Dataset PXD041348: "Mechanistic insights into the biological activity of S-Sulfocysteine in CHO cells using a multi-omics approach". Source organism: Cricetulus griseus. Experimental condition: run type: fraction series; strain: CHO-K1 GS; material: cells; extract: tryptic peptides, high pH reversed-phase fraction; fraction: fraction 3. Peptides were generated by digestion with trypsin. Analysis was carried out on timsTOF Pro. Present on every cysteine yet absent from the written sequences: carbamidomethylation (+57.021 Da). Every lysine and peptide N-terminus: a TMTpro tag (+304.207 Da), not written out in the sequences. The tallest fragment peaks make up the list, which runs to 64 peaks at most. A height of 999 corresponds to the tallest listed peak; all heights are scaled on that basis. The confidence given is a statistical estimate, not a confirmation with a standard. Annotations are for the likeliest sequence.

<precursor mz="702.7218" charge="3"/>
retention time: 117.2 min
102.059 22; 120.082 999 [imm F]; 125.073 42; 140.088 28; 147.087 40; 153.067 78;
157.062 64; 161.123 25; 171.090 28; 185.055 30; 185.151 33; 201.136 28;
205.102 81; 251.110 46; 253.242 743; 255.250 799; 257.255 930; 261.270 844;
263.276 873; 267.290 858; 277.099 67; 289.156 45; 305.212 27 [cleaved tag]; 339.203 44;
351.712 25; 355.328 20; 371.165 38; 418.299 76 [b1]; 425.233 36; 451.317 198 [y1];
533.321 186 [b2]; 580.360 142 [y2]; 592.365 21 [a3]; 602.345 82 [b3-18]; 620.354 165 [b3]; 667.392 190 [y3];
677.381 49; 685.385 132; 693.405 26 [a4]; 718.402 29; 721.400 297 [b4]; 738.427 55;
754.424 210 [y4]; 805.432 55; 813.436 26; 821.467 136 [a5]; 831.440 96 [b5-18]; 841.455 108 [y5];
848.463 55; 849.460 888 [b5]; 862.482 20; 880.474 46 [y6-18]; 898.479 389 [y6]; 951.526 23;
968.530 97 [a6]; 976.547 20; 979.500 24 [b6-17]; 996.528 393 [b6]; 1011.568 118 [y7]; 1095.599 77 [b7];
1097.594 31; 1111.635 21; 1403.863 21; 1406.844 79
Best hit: LDSTQFVLGSSSEK
Probability correct: 99%
Error: -3.1 ppm
Matched intensity: 43%
Backbone bonds with an ion: 13 of 13
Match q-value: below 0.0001
Neutral mass: 2105.144 Da
Residues whose order the peaks leave open: none